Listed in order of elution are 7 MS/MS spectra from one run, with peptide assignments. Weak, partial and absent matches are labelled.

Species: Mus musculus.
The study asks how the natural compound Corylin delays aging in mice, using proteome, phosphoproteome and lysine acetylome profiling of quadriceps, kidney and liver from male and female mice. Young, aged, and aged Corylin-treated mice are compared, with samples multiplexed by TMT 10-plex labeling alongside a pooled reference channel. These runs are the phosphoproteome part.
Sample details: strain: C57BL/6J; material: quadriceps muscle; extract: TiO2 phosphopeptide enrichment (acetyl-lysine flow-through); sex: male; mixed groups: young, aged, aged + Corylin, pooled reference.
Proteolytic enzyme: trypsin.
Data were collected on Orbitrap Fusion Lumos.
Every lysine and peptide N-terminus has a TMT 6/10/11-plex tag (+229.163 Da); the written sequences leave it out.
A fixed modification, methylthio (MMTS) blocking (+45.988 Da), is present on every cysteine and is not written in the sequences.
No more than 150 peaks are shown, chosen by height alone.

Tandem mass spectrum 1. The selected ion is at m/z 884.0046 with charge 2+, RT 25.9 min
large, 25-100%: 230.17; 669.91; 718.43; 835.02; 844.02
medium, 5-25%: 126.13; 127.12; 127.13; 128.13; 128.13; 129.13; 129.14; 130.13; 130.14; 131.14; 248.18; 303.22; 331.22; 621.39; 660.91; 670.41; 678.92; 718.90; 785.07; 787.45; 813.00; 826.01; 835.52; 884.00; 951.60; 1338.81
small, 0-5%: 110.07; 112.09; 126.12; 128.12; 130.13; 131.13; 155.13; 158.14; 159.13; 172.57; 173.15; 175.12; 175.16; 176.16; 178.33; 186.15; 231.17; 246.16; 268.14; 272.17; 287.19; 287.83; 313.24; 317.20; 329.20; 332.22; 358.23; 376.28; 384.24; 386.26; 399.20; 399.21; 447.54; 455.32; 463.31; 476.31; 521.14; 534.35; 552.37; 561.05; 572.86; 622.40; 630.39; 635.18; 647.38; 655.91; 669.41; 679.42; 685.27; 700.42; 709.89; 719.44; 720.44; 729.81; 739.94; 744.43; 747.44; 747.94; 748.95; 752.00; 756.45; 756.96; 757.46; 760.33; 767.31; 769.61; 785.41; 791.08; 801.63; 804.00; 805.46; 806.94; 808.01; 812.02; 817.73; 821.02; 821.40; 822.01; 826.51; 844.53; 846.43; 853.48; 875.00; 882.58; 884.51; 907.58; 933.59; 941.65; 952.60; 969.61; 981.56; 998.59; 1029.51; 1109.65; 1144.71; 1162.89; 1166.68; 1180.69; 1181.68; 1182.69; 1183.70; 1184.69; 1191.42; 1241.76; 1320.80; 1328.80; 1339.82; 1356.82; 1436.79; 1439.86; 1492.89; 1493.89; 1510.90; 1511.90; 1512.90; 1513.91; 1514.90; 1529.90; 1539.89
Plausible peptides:
- TPPKS[Phospho]PSASK (99%)
Modified residues: phosphorylation on S5; Bond coverage: 5 of 9; Measured neutral mass: 1765.995 Da
Ion assignments: 126.12 [tag reporter]; 126.13 [tag reporter]; 127.12 [tag reporter]; 127.13 [tag reporter]; 128.12 [tag reporter]; 128.13 [tag reporter]; 128.13 [tag reporter]; 129.13 [tag reporter]; 129.14 [tag reporter]; 130.13 [tag reporter]; 130.13 [tag reporter]; 130.14 [tag reporter]; 131.13 [tag reporter]; 131.14 [tag reporter]; 230.17 [whole tag]; 231.17 [whole tag 13C]; 303.22 [a_1+]; 331.22 [b_1+]; 332.22 [b_1+ 13C]; 376.28 [y_1+]; 455.32 [int. PK]; 463.31 [y_2+]; 476.31 [b_5-H3PO4++]; 534.35 [y_3+]; 552.37 [int. PPK]; 572.86 [y_7-H3PO4++]; 647.38 [b_9-H3PO4++]; 669.91 [y_9-H3PO4++]; 670.41 [y_9-H3PO4++ 13C]; 700.42 [y_5-H2O+]; 709.89 [y_9-H2O++]; 718.43 [y_5+]; 718.90 [y_9++]; 719.44 [y_5+ 13C]; 720.44 [y_5+ 13C2]; 787.45 [y_6-H3PO4+]; 835.02 [prec-H3PO4++]; 835.52 [prec-H3PO4++ 13C]; 875.00 [prec-H2O++]; 884.00 [prec++]; 884.51 [prec++ 13C]; 951.60 [b_5-H3PO4+]; 952.60 [b_5-H3PO4+ 13C]; 1144.71 [y_7-H3PO4+]; 1241.76 [y_8-H3PO4+]; 1338.81 [y_9-H3PO4+]; 1339.82 [y_9-H3PO4+ 13C]; 1436.79 [y_9+]

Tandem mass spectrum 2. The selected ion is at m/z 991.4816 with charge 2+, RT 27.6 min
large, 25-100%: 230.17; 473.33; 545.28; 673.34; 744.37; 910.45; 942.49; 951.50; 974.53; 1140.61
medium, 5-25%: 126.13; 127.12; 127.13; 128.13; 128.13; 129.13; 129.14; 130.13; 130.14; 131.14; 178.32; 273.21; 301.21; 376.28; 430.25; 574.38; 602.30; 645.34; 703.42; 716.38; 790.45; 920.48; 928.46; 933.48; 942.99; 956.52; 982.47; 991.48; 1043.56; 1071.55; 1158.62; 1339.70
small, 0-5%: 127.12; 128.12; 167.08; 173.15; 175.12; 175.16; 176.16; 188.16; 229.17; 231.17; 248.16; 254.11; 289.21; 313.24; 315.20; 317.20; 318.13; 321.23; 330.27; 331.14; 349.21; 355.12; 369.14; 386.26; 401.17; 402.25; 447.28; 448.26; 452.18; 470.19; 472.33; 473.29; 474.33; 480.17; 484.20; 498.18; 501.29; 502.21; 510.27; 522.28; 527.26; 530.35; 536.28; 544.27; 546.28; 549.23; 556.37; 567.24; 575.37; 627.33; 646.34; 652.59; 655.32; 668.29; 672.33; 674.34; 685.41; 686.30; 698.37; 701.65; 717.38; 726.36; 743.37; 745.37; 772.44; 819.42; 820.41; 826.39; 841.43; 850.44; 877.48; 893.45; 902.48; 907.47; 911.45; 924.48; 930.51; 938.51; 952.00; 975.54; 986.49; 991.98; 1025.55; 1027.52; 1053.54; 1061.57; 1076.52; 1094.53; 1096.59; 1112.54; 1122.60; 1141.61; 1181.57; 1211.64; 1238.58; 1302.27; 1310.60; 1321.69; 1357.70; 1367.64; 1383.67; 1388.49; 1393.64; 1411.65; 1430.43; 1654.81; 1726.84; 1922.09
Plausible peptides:
- AEDGAAPS[Phospho]PSSETPK (99%)
Modified residues: phosphorylation on S8; Bond coverage: 14 of 14; Measured neutral mass: 1980.949 Da
Ion assignments: 126.13 [tag reporter]; 127.12 [tag reporter]; 127.12 [tag reporter]; 127.13 [tag reporter]; 128.12 [tag reporter]; 128.13 [tag reporter]; 128.13 [tag reporter]; 129.13 [tag reporter]; 129.14 [tag reporter]; 130.13 [tag reporter]; 130.14 [tag reporter]; 131.14 [tag reporter]; 230.17 [whole tag]; 231.17 [whole tag 13C]; 273.21 [a_1+]; 301.21 [b_1+]; 318.13 [int. SET]; 376.28 [y_1+]; 401.17 [int. PSSE]; 402.25 [a_2+]; 430.25 [b_2+]; 473.33 [y_2+]; 474.33 [y_2+ 13C]; 502.21 [int. PSSET]; 522.28 [y_8-H3PO4++]; 527.26 [b_3-H2O+]; 545.28 [b_3+]; 546.28 [b_3+ 13C]; 556.37 [y_3-H2O+]; 574.38 [y_3+]; 575.37 [y_3+ 13C]; 602.30 [b_4+]; 645.34 [a_5+]; 646.34 [a_5+ 13C]; 673.34 [b_5+]; 674.34 [b_5+ 13C]; 685.41 [y_4-H2O+]; 703.42 [y_4+]; 716.38 [a_6+]; 717.38 [a_6+ 13C]; 726.36 [b_6-H2O+]; 744.37 [b_6+]; 745.37 [b_6+ 13C]; 772.44 [y_5-H2O+]; 790.45 [y_5+]; 841.43 [b_7+]; 877.48 [y_6+]; 910.45 [b_8-H3PO4+]; 911.45 [b_8-H3PO4+ 13C]; 942.49 [prec-H3PO4++]; 942.99 [prec-H3PO4++ 13C]; 956.52 [y_7-H2O+]; 974.53 [y_7+]; 975.54 [y_7+ 13C]; 982.47 [prec-H2O++]; 991.48 [prec++]; 991.98 [prec++ 13C]; 1043.56 [y_8-H3PO4+]; 1094.53 [b_10-H3PO4+]; 1140.61 [y_9-H3PO4+]; 1141.61 [y_9-H3PO4+ 13C]; 1181.57 [b_11-H3PO4+]; 1211.64 [y_10-H3PO4+]; 1238.58 [y_9+]; 1310.60 [b_12-H3PO4+]; 1339.70 [y_12-H3PO4+]; 1411.65 [b_13-H3PO4+]

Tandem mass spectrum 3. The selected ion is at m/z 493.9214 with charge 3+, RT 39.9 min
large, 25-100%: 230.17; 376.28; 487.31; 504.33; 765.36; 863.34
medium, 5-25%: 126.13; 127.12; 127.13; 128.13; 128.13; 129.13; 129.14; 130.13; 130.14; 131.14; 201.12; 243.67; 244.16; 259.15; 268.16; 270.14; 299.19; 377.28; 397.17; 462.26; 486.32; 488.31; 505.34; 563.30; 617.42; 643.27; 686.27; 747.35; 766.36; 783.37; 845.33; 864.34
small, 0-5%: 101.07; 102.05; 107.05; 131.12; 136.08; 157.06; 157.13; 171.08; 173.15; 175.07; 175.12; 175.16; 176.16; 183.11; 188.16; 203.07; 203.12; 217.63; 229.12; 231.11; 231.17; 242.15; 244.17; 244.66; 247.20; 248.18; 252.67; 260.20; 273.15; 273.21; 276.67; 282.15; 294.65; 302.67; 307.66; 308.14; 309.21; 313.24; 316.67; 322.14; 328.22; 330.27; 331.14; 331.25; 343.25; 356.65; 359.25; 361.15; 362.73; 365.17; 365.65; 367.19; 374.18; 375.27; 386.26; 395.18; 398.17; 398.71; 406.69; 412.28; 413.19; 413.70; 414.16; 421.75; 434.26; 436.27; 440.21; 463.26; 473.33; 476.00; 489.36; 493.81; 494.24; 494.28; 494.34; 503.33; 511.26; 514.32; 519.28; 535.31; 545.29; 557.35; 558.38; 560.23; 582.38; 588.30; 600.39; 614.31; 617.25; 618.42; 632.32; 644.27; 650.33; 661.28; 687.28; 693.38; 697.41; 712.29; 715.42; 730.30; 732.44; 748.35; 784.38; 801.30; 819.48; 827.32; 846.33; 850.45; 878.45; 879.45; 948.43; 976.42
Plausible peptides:
- S[Phospho]YTSDLQK (99%)
Modified residues: phosphorylation on S1; Bond coverage: 7 of 7; Measured neutral mass: 1478.742 Da
Ion assignments: 101.07 [Q immonium]; 126.13 [tag reporter]; 127.12 [tag reporter]; 127.13 [tag reporter]; 128.13 [tag reporter]; 128.13 [tag reporter]; 129.13 [tag reporter]; 129.14 [tag reporter]; 130.13 [tag reporter]; 130.14 [tag reporter]; 131.14 [tag reporter]; 136.08 [Y immonium]; 175.07 [int. SD-CO]; 201.12 [int. DL-CO]; 203.07 [int. SD]; 229.12 [int. DL]; 230.17 [whole tag]; 231.17 [whole tag 13C]; 242.15 [int. LQ]; 244.16 [y_2-NH3++]; 244.66 [y_2-NH3++ 13C]; 252.67 [y_2++]; 309.21 [y_3++]; 359.25 [y_1-NH3+]; 376.28 [y_1+]; 377.28 [y_1+ 13C]; 397.17 [b_1+]; 398.17 [b_1+ 13C]; 462.26 [b_2-H3PO4+]; 463.26 [b_2-H3PO4+ 13C]; 486.32 [y_2-H2O+]; 487.31 [y_2-NH3+]; 488.31 [y_2-NH3+ 13C]; 504.33 [y_2+]; 505.34 [y_2+ 13C]; 560.23 [b_2+]; 563.30 [b_3-H3PO4+]; 600.39 [y_3-NH3+]; 617.42 [y_3+]; 618.42 [y_3+ 13C]; 643.27 [b_3-H2O+]; 644.27 [b_3-H2O+ 13C]; 650.33 [b_4-H3PO4+]; 661.28 [b_3+]; 715.42 [y_4-NH3+]; 730.30 [b_4-H2O+]; 732.44 [y_4+]; 765.36 [b_5-H3PO4+]; 766.36 [b_5-H3PO4+ 13C]; 819.48 [y_5+]; 845.33 [b_5-H2O+]; 846.33 [b_5-H2O+ 13C]; 863.34 [b_5+]; 864.34 [b_5+ 13C]; 878.45 [b_6-H3PO4+]; 879.45 [b_6-H3PO4+ 13C]; 948.43 [a_6+]; 976.42 [b_6+]

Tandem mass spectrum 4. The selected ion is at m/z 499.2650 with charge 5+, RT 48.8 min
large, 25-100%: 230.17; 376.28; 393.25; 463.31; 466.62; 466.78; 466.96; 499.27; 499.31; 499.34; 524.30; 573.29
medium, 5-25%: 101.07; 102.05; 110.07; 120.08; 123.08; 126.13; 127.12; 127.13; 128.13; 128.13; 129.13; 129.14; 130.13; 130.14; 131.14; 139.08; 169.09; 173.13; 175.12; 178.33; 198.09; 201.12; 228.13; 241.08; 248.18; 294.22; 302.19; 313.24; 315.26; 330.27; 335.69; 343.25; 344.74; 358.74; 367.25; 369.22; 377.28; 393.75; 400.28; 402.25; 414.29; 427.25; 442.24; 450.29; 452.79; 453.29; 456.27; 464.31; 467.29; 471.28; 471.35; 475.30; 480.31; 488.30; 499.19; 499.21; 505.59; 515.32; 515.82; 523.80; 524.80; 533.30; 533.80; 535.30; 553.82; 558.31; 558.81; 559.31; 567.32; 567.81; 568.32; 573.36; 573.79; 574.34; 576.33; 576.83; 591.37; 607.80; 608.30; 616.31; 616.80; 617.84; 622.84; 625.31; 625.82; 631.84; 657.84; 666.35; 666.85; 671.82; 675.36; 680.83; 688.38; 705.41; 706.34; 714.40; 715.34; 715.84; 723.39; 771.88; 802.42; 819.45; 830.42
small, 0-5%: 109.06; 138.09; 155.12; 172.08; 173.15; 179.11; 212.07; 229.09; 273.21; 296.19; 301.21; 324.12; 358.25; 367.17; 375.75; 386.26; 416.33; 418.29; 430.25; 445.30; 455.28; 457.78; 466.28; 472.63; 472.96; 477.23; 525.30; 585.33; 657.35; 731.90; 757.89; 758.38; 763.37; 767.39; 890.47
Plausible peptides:
- KES[Phospho]FDSQSLINNQSK (98%)
Modified residues: phosphorylation on S3; Bond coverage: 11 of 14; Measured neutral mass: 2491.289 Da
Ion assignments: 101.07 [Q immonium]; 102.05 [E immonium]; 120.08 [F immonium]; 126.13 [tag reporter]; 127.12 [tag reporter]; 127.13 [tag reporter]; 128.13 [tag reporter]; 128.13 [tag reporter]; 129.13 [tag reporter]; 129.14 [tag reporter]; 130.13 [tag reporter]; 130.14 [tag reporter]; 131.14 [tag reporter]; 173.13 [int. SL-CO]; 201.12 [int. SL]; 228.13 [int. IN]; 229.09 [int. NN]; 230.17 [whole tag]; 294.22 [b_1++]; 296.19 [y_3++]; 358.74 [b_2++]; 376.28 [y_1+]; 377.28 [y_1+ 13C]; 393.25 [b_3-H3PO4++]; 393.75 [b_3-H3PO4++ 13C]; 442.24 [b_3++]; 445.30 [y_2-H2O+]; 463.31 [y_2+]; 464.31 [y_2+ 13C]; 466.78 [b_4-H3PO4++]; 467.29 [b_4-H3PO4++ 13C]; 524.30 [b_5-H3PO4++]; 524.80 [b_5-H3PO4++ 13C]; 525.30 [b_5-H3PO4++ 13C2]; 567.81 [b_6-H3PO4++]; 568.32 [b_6-H3PO4++ 13C]; 573.29 [b_5++]; 573.36 [y_3-H2O+]; 573.79 [b_5++ 13C]; 574.34 [y_3-NH3+]; 591.37 [y_3+]; 607.80 [b_6-H2O++]; 608.30 [b_6-H2O++ 13C]; 616.80 [b_6++]; 631.84 [b_7-H3PO4++]; 671.82 [b_7-H2O++]; 675.36 [b_8-H3PO4++]; 680.83 [b_7++]; 688.38 [y_4-NH3+]; 705.41 [y_4+]; 715.34 [b_8-H2O++]; 715.84 [b_8-H2O++ 13C]; 771.88 [b_9-H2O++]; 802.42 [y_5-NH3+]; 819.45 [y_5+]

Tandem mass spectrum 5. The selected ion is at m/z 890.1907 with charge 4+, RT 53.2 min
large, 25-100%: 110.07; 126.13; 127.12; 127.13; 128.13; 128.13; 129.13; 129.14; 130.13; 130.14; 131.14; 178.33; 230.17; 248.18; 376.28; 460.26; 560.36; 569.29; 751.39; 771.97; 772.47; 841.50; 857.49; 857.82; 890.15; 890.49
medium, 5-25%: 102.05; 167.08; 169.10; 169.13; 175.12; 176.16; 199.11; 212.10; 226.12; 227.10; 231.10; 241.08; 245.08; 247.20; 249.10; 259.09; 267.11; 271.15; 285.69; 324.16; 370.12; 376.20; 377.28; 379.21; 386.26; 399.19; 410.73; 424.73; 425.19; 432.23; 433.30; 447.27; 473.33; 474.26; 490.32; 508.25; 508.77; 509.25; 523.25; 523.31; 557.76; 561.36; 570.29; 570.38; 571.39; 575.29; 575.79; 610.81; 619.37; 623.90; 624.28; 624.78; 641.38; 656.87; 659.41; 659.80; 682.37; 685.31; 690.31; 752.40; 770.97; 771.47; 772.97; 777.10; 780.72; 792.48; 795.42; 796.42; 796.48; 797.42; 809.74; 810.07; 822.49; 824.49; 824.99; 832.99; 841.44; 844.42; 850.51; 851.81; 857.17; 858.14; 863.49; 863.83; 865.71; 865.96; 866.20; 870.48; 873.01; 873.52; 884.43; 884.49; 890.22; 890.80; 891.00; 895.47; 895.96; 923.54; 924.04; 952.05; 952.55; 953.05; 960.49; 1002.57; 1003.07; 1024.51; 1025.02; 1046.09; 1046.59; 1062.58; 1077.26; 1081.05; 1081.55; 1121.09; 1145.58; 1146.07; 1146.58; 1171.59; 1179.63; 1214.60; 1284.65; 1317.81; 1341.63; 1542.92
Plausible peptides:
- DSHIS[Phospho]PVSDACSTGTTTPQASEKLPSK (98%)
Modified residues: phosphorylation on S5; Bond coverage: 18 of 26; Measured neutral mass: 3556.734 Da
Ion assignments: 102.05 [E immonium]; 110.07 [H immonium]; 126.13 [tag reporter]; 127.12 [tag reporter]; 127.13 [tag reporter]; 128.13 [tag reporter]; 128.13 [tag reporter]; 129.13 [tag reporter]; 129.14 [tag reporter]; 130.13 [tag reporter]; 130.14 [tag reporter]; 131.14 [tag reporter]; 230.17 [whole tag]; 376.20 [b_5-H3PO4++]; 376.28 [y_1+]; 377.28 [y_1+ 13C]; 399.19 [int. PVSD]; 424.73 [b_6-H3PO4++]; 425.19 [b_5++]; 432.23 [b_2+]; 474.26 [b_7-H3PO4++]; 523.25 [b_7++]; 557.76 [b_8-H2O++]; 560.36 [y_3+]; 561.36 [y_3+ 13C]; 569.29 [b_3+]; 570.29 [b_3+ 13C]; 575.29 [b_9-H3PO4++]; 575.79 [b_9-H3PO4++ 13C]; 610.81 [b_10-H3PO4++]; 623.90 [y_7++]; 624.28 [b_9++]; 624.78 [b_9++ 13C]; 659.41 [y_8++]; 659.80 [b_10++]; 682.37 [b_4+]; 685.31 [b_11-H3PO4++]; 751.39 [b_5-H3PO4+]; 752.40 [b_5-H3PO4+ 13C]; 771.97 [y_10++]; 772.47 [y_10++ 13C]; 772.97 [y_10++ 13C2]; 822.49 [y_11++]; 870.48 [int. PQASEK]; 873.01 [y_12++]; 873.52 [y_12++ 13C]; 923.54 [y_13++]; 924.04 [y_13++ 13C]; 952.05 [y_14++]; 952.55 [y_14++ 13C]; 953.05 [y_14++ 13C2]; 1002.57 [y_15++]; 1003.07 [y_15++ 13C]; 1046.09 [y_16++]; 1046.59 [y_16++ 13C]; 1317.81 [y_8+]; 1542.92 [y_10+]

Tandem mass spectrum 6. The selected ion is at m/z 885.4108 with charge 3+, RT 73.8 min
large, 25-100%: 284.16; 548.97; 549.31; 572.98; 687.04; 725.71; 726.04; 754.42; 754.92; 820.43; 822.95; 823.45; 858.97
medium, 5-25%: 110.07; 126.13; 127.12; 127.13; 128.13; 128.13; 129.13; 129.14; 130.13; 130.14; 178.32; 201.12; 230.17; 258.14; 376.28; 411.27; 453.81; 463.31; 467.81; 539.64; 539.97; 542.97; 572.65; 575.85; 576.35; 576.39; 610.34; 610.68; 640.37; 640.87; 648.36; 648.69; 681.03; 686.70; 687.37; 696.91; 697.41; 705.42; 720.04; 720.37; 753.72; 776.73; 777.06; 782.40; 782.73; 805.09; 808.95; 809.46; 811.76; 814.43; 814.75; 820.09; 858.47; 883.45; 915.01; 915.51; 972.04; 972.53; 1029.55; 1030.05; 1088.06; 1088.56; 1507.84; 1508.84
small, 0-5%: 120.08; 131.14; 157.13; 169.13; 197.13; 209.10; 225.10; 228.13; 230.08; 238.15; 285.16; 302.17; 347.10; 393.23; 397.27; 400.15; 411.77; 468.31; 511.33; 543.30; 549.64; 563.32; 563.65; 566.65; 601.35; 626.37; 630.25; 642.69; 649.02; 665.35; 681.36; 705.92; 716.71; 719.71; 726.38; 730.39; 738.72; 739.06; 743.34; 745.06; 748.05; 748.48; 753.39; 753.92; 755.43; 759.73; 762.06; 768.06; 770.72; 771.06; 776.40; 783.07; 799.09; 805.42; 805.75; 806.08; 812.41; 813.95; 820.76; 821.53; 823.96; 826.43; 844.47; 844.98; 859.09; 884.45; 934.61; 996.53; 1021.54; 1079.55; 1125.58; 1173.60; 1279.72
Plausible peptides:
- YKAISDELDHALNDMT[Phospho]S[Phospho]I (60%)
- YKAIS[Phospho]DELDHALNDMTS[Phospho]I (20%)
- YKAIS[Phospho]DELDHALNDMT[Phospho]SI (10%)
The peaks do not settle the modification site.
Measured neutral mass: 2653.211 Da
Ion assignments for the first candidate: 110.07 [H immonium]; 126.13 [tag reporter]; 127.12 [tag reporter]; 127.13 [tag reporter]; 128.13 [tag reporter]; 128.13 [tag reporter]; 129.13 [tag reporter]; 129.14 [tag reporter]; 130.13 [tag reporter]; 130.14 [tag reporter]; 131.14 [tag reporter]; 201.12 [y_2-H3PO4+]; 230.17 [whole tag]; 393.23 [b_1+]; 411.27 [b_3++]; 411.77 [b_3++ 13C]; 467.81 [b_4++]; 468.31 [b_4++ 13C]; 511.33 [b_5++]; 821.53 [b_3+]; 934.61 [b_4+]; 1079.55 [b_15-NH3++]; 1088.06 [b_15++]; 1088.56 [b_15++ 13C]

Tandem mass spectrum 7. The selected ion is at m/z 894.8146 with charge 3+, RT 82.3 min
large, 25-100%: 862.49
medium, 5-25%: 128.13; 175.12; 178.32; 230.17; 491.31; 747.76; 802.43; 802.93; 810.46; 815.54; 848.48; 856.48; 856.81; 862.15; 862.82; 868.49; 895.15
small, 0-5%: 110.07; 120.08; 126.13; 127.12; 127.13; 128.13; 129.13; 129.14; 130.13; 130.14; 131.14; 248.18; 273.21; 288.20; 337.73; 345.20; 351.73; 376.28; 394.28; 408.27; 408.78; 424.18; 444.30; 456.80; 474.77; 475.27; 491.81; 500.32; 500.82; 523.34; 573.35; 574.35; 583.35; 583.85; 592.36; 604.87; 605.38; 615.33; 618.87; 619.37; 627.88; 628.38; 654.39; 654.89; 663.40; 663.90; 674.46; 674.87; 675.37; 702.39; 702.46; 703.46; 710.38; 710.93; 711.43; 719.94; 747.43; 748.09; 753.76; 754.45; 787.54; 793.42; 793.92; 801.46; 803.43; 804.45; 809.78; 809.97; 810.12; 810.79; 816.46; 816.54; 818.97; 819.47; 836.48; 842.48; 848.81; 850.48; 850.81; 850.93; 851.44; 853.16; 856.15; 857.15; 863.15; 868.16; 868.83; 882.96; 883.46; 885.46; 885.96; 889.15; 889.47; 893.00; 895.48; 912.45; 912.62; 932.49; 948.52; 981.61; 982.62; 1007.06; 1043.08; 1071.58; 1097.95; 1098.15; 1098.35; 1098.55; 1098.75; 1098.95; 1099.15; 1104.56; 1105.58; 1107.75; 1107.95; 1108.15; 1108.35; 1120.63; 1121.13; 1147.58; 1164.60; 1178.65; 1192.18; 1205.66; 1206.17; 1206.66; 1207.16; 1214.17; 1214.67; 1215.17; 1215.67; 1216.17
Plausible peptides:
- DKLPS[Phospho]PSAALSEFVEELRR (98%)
Modified residues: phosphorylation on S5; Bond coverage: 14 of 18; Measured neutral mass: 2681.422 Da
Ion assignments: 120.08 [F immonium]; 126.13 [tag reporter]; 127.12 [tag reporter]; 127.13 [tag reporter]; 128.13 [tag reporter]; 128.13 [tag reporter]; 129.13 [tag reporter]; 129.14 [tag reporter]; 130.13 [tag reporter]; 130.14 [tag reporter]; 131.14 [tag reporter]; 175.12 [y_1+]; 230.17 [whole tag]; 345.20 [b_1+]; 351.73 [b_2++]; 408.27 [b_3++]; 408.78 [b_3++ 13C]; 444.30 [y_3+]; 456.80 [b_4++]; 474.77 [y_7++]; 475.27 [y_7++ 13C]; 491.31 [b_5-H3PO4++]; 491.81 [b_5-H3PO4++ 13C]; 573.35 [y_4+]; 583.35 [b_7-H3PO4++]; 583.85 [b_7-H3PO4++ 13C]; 618.87 [b_8-H3PO4++]; 619.37 [b_8-H3PO4++ 13C]; 654.39 [b_9-H3PO4++]; 654.89 [b_9-H3PO4++ 13C]; 674.46 [a_2+]; 674.87 [y_11++]; 675.37 [y_11++ 13C]; 702.39 [y_5+]; 702.46 [b_2+]; 703.46 [b_2+ 13C]; 710.38 [y_12++]; 710.93 [b_10-H3PO4++]; 711.43 [b_10-H3PO4++ 13C]; 754.45 [b_11-H3PO4++]; 787.54 [a_3+]; 793.42 [y_14-H2O++]; 793.92 [y_14-H2O++ 13C]; 801.46 [y_6+]; 802.43 [y_14++]; 802.93 [y_14++ 13C]; 803.43 [y_14++ 13C2]; 815.54 [b_3+]; 816.54 [b_3+ 13C]; 818.97 [b_12-H3PO4++]; 819.47 [b_12-H3PO4++ 13C]; 862.15 [prec-H3PO4+++]; 885.46 [y_16-H3PO4++]; 889.15 [prec-NH3+++]; 889.47 [prec-NH3+++ 13C]; 932.49 [b_13-H2O++]; 948.52 [y_7+]; 981.61 [b_5-H3PO4+]; 982.62 [b_5-H3PO4+ 13C]; 1120.63 [y_18-H3PO4++]; 1121.13 [y_18-H3PO4++ 13C]; 1147.58 [y_9-NH3+]; 1164.60 [y_9+]